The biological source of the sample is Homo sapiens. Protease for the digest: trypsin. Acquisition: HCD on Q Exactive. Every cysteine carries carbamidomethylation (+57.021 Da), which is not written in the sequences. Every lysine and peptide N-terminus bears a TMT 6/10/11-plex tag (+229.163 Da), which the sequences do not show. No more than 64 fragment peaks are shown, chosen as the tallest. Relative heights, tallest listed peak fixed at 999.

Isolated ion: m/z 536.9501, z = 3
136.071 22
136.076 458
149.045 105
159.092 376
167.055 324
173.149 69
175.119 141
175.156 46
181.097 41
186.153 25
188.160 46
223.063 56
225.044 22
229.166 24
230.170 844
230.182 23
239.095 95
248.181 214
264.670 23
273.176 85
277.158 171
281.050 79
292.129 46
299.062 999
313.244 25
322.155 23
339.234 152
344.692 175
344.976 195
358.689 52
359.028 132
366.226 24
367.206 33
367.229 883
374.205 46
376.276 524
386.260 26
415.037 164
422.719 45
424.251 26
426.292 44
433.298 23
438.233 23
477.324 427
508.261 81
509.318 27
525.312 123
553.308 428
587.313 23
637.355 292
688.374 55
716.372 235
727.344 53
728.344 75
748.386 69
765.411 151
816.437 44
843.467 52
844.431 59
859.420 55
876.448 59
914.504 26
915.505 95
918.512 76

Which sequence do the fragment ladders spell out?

Taking the precursor at m/z 536.9501 with its charge of 3+, we get a neutral mass of 1607.828 Da.

y ions: C-terminus first, starting mass water plus a proton (19.018):
y1 376.276: +357.258 = K(+229.16)
y2 477.324: +101.048 = T
y3 637.355: +160.031 = C(+57.02)
y4 765.411: +128.056 = Q
Subtract the last y ion from the whole peptide (MH+): 843.42 = an unresolved gap

Here is the b series, read from the N-terminus and starting from a proton (1.007):
b1 367.229: +366.222 = H with the terminal +229.16
b2 553.308: +186.079 = W
b3 716.372: +163.064 = Y
b4 844.431: +128.059 = Q

Peptide matched to the spectrum: HWYQQCTK, computed mass 1607.828 Da.

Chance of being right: 99%
Peak labels: y1 = 376.28 | y2 = 477.32 | y3 = 637.36 | y4 = 765.41 | b1 = 367.23 | b2 = 553.31 | b2^2+ = 277.16 | b3 = 716.37 | b3^2+ = 358.69 | b4 = 844.43 | b4^2+ = 422.72 | y4-NH3 = 748.39 | y4-H2O^2+ = 374.21 | y5-NH3 = 876.45 | y5-H2O^2+ = 438.23 | a1 = 339.23 | a2 = 525.31 | a3 = 688.37 | a4 = 816.44 | internal YQ = 292.13 | immonium Y = 136.08 | immonium W = 159.09 | tag ion = 230.17